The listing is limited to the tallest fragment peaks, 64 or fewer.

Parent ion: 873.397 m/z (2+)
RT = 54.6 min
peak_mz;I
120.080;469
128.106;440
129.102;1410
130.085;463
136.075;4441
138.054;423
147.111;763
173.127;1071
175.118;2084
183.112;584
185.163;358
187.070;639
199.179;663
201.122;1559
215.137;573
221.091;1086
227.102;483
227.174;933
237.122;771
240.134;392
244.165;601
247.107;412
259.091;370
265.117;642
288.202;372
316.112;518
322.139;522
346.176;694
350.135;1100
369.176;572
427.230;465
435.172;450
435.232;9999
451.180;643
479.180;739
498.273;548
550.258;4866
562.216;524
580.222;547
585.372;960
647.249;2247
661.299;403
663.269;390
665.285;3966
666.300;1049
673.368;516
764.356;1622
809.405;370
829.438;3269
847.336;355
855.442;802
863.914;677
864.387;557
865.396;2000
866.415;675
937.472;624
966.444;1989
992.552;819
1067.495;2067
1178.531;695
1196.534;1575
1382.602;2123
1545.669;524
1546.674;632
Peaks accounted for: -
Best match: no reliable match

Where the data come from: Protease: trypsin. Data were collected with HCD fragmentation on Q Exactive Plus.